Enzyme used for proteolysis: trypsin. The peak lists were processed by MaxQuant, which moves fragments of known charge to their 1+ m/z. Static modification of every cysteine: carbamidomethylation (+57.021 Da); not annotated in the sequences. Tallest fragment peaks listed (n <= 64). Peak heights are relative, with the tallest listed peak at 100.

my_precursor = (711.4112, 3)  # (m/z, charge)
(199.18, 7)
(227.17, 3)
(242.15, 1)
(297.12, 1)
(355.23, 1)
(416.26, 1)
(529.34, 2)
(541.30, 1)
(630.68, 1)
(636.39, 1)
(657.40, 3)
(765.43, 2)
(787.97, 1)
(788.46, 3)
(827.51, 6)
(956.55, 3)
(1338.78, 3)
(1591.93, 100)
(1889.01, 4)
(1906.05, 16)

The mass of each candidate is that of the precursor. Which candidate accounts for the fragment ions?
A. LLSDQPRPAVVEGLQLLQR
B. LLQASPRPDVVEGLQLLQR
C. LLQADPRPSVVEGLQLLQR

LLQADPRPSVVEGLQLLQR, option C.

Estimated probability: 0.99
Fragment assignments:
199.18: a2
227.17: b2
242.15: internal LQ
355.23: b3
416.26: y3
529.34: y4
541.30: b5
657.40: y5
827.51: y7
956.55: y8
1338.78: y12
1591.93: y14
1889.01: y17-NH3
1906.05: y17